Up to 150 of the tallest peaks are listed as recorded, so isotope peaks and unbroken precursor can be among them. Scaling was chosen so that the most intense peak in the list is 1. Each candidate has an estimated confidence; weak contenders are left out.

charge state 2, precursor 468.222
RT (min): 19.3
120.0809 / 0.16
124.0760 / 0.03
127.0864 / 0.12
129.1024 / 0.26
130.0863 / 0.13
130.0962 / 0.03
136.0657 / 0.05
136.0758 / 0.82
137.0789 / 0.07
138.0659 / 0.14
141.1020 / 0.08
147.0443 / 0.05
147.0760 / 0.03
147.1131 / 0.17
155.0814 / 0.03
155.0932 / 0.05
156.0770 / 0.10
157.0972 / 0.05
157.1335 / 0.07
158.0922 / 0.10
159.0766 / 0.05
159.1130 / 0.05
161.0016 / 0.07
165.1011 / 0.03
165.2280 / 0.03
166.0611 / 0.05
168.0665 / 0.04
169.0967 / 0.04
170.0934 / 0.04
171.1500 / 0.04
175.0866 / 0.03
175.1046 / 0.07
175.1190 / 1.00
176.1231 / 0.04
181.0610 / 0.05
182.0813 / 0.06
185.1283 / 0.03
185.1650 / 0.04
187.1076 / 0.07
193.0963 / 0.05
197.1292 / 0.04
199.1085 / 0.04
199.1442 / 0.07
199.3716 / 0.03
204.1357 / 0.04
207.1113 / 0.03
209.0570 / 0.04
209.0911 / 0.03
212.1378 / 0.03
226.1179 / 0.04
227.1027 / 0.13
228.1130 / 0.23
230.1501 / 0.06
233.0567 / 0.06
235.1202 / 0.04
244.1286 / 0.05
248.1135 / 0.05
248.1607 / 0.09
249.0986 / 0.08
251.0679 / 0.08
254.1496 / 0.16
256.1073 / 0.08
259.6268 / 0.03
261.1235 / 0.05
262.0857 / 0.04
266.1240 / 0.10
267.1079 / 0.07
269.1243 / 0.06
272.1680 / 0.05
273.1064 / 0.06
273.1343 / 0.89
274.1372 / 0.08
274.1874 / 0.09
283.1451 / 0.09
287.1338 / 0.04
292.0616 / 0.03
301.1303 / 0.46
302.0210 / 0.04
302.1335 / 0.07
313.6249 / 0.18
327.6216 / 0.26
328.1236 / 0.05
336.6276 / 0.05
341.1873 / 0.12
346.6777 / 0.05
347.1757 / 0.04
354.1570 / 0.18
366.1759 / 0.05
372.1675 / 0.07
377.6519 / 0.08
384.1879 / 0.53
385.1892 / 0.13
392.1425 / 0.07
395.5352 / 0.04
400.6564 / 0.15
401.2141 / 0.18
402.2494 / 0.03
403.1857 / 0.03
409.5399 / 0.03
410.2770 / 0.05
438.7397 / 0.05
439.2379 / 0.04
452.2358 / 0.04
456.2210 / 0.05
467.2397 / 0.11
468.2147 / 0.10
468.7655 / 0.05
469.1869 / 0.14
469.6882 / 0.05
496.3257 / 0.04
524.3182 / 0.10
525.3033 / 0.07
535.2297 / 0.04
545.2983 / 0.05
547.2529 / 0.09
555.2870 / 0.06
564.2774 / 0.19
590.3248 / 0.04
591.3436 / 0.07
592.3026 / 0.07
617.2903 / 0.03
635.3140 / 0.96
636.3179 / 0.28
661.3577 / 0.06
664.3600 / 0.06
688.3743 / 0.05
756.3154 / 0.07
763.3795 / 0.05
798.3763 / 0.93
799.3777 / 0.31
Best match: HYAYPER - high, 99%
Modifications: none
Formula: C43H58N12O12
Calculated mass: 934.4297 Da
Explained intensity: 52%
Protein match: glycogenin glucosyltransferase (PTSG_12102, F2U7B4)
Peak assignments: 136.0758 [Imm-Y], 137.0789 [Imm-Y iso1], 158.0922 [y1-NH3], 175.1190 [y1], 176.1231 [y1 iso1], 199.1085 [internal-PE-CO], 209.0911 [internal-PE-H2O], 227.1027 [internal-PE], 261.1235 [internal-YP], 273.1343 [a2], 274.1372 [a2 iso1], 287.1338 [y2-NH3], 301.1303 [b2], 302.1335 [b2 iso1], 354.1570 [b3-H2O], 372.1675 [b3], 384.1879 [y3-NH3], 385.1892 [y3-NH3 iso1], 401.2141 [y3], 535.2297 [b4], 547.2529 [y4-NH3], 564.2774 [y4], 635.3140 [y5], 636.3179 [y5 iso1], 798.3763 [y6], 799.3777 [y6 iso1]

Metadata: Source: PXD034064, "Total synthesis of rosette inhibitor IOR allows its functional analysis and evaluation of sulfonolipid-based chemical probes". The peptides come from proteins digested with trypsin.